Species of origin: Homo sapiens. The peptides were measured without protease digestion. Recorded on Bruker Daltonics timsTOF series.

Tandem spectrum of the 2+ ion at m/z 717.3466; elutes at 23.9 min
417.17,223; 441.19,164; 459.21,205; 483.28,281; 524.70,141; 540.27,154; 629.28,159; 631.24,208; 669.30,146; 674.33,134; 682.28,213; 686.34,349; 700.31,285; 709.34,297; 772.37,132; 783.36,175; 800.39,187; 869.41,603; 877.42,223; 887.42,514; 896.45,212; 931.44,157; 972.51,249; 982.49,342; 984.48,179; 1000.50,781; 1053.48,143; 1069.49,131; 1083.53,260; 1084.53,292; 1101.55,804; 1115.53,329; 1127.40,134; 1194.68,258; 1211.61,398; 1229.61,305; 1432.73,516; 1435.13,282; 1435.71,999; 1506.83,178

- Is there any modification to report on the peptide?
  Nope.

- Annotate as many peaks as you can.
  m/z 459.21: b4
m/z 686.34: b6
m/z 800.39: b7
m/z 887.42: b8
m/z 1000.50: b9
m/z 1101.55: b10
m/z 1229.61: b11
m/z 417.17: y3-NH3
m/z 540.27: b5-H2O
m/z 783.36: b7-NH3
m/z 869.41: b8-H2O
m/z 982.49: b9-H2O
m/z 1083.53: b10-H2O
m/z 1084.53: b10-NH3
m/z 1211.61: b11-H2O
m/z 972.51: a9

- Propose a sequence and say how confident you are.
  1) NEKSVQNSITQW, very strong

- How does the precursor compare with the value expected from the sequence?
  The error is -11.2 ppm relative to the theoretical m/z of 717.3546.

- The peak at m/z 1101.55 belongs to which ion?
  Assignment for m/z 1101.55: b10, i.e. the first 10 residues (NEKSVQNSIT), charge 1+.

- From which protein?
  Ubiquitin-conjugating enzyme E2 W (UBE2W, Q96B02), residues 26 to 37.

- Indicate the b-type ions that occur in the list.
  b4, b6, b7, b8, b9, b10 and b11.